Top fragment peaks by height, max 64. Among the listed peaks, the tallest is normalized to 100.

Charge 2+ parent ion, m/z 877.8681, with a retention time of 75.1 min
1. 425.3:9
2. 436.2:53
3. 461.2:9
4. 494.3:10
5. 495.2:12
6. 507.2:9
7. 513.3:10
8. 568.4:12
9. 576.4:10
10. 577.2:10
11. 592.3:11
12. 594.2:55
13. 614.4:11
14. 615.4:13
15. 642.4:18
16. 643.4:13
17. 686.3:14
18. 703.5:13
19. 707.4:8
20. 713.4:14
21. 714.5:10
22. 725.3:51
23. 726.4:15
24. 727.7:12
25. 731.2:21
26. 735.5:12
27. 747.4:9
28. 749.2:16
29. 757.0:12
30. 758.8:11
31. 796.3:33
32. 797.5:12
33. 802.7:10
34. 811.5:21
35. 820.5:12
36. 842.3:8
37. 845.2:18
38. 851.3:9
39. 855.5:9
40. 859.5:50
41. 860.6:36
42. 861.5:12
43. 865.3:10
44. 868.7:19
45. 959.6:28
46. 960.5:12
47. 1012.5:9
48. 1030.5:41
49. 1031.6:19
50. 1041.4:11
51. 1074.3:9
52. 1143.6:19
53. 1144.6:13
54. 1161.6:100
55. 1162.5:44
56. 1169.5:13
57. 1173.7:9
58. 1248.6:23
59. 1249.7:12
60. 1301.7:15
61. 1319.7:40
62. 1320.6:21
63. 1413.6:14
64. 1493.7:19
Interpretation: ELVDEKNMAMSAC[Propionamide]QD, probability 90%
Modifications: propionamide on C13
Theoretical neutral mass: 1753.7321 Da
Precursor mass error: -6.0 ppm
Share of listed intensity explained: 60%
Backbone bonds with an ion: 10 of 14
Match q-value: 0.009
Measured neutral mass: 1753.722 Da
Order not fixed by the main ion series: E1-L2, D4-E5, N7-M8, Q14-D15
Annotation:
1. 425.3:9 (?)
2. 436.2:53 (y3)
3. 461.2:9 (?)
4. 494.3:10 (?)
5. 495.2:12 (?)
6. 507.2:9 (y4)
7. 513.3:10 (?)
8. 568.4:12 (b5-H2O)
9. 576.4:10 (?)
10. 577.2:10 (?)
11. 592.3:11 (?)
12. 594.2:55 (y5)
13. 614.4:11 (?)
14. 615.4:13 (?)
15. 642.4:18 (?)
16. 643.4:13 (?)
17. 686.3:14 (?)
18. 703.5:13 (?)
19. 707.4:8 (y12++ or y6-H2O)
20. 713.4:14 (?)
21. 714.5:10 (?)
22. 725.3:51 (y6)
23. 726.4:15 (y6 iso1)
24. 727.7:12 (?)
25. 731.2:21 (?)
26. 735.5:12 (?)
27. 747.4:9 (?)
28. 749.2:16 (?)
29. 757.0:12 (y13++)
30. 758.8:11 (?)
31. 796.3:33 (y7)
32. 797.5:12 (y7 iso1)
33. 802.7:10 (?)
34. 811.5:21 (b14++ or b7-NH3)
35. 820.5:12 (?)
36. 842.3:8 (?)
37. 845.2:18 (?)
38. 851.3:9 (?)
39. 855.5:9 (?)
40. 859.5:50 (?)
41. 860.6:36 (?)
42. 861.5:12 (?)
43. 865.3:10 (?)
44. 868.7:19 (?)
45. 959.6:28 (b8)
46. 960.5:12 (b8 iso1)
47. 1012.5:9 (b9-H2O)
48. 1030.5:41 (b9)
49. 1031.6:19 (b9 iso1)
50. 1041.4:11 (y9)
51. 1074.3:9 (?)
52. 1143.6:19 (b10-H2O)
53. 1144.6:13 (?)
54. 1161.6:100 (b10)
55. 1162.5:44 (b10 iso1)
56. 1169.5:13 (y10)
57. 1173.7:9 (?)
58. 1248.6:23 (b11)
59. 1249.7:12 (b11 iso1)
60. 1301.7:15 (b12-H2O)
61. 1319.7:40 (b12)
62. 1320.6:21 (b12 iso1)
63. 1413.6:14 (y12)
64. 1493.7:19 (b13)

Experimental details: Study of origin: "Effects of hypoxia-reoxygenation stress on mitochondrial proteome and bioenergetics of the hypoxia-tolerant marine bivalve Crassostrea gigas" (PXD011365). The sample comes from Magallana gigas. Sample details: material: gill mitochondria; extract: phosphoprotein-enriched mitochondrial proteins. Cleaved with trypsin. Peptide fragmentation: CID. Fragment masses are of low resolution, good to about 0.5 m/z.